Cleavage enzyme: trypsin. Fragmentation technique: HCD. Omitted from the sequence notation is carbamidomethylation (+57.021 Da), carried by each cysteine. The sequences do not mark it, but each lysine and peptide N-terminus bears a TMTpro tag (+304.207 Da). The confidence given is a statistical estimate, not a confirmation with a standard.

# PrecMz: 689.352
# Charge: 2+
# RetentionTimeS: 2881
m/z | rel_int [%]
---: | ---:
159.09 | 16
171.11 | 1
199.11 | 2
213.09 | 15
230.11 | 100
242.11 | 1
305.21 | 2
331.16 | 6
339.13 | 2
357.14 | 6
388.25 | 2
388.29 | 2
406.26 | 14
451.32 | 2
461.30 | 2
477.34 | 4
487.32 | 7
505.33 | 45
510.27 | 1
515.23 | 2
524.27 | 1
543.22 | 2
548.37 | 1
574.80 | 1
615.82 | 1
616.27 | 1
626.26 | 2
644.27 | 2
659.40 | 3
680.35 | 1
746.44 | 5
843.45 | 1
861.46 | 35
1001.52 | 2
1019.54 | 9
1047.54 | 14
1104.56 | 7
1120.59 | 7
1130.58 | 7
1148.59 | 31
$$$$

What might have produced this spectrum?
- TVPGSDWTPN [near certain]

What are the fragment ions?
159.09 is imm W | 171.11 is internal-TP-CO | 199.11 is internal-TP | 213.09 is y2-NH3+ | 230.11 is y2+ | 242.11 is internal-PGS | 305.21 is whole tag | 331.16 is y3+ | 357.14 is internal-PGSD | 406.26 is b1+ | 477.34 is a2+ | 487.32 is b2-H2O+ | 505.33 is b2+ | 543.22 is internal-PGSDW | 644.27 is internal-PGSDWT | 659.40 is b4+ | 680.35 is prec-H2O++ | 746.44 is b5+ | 843.45 is b6-H2O+ | 861.46 is b6+ | 1047.54 is b7+ | 1120.59 is a8+ | 1130.58 is b8-H2O+ | 1148.59 is b8+